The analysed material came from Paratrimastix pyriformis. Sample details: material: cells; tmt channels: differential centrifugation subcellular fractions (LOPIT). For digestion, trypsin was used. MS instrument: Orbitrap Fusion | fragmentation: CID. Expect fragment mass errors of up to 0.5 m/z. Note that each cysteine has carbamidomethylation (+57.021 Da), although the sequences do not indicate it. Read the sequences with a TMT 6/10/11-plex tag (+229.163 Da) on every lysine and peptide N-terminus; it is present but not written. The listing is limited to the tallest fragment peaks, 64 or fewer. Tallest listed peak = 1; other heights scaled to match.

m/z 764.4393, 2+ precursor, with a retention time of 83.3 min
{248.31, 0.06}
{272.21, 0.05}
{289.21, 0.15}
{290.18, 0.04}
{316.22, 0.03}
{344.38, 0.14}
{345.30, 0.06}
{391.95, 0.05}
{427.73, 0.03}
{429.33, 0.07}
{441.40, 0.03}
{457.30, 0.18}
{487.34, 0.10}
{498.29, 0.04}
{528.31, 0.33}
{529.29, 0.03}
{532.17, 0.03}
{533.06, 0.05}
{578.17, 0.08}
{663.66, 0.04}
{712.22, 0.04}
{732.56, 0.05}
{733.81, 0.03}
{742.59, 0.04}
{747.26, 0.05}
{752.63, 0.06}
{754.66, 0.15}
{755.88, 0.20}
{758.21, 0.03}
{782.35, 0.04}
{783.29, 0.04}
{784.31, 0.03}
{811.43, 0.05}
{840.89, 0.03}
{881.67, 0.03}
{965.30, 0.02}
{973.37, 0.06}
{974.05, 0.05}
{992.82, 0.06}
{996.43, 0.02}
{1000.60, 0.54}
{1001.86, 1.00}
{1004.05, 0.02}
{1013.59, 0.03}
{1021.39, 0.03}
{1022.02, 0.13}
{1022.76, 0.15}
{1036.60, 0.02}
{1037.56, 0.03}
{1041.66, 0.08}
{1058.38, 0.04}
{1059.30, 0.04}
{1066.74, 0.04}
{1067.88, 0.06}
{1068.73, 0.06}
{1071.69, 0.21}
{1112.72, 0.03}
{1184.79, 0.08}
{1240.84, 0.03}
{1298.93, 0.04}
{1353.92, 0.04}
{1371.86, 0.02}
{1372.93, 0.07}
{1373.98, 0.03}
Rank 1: NLAPSVTEAQLR, 99%
Chemical formula: C63[13C]4H115N18[15N]O21 | Calculated monoisotopic mass: 1526.8619 Da | Error: +1.4 ppm | Bonds covered: 8 of 11 | Source protein: Ribosome production factor 1 (PAPYR_6219, A0ABQ8UI52) | Measured neutral mass: 1526.864 Da
Marked peaks:
316.22	a1
344.38	b1
429.33	a2
457.30	b2
487.34	y4
528.31	b3
529.29	b3 iso1
811.43	b6
1000.60	y9
1041.66	b8
1071.69	y10
1112.72	b9
1184.79	y11
1240.84	b10
1353.92	b11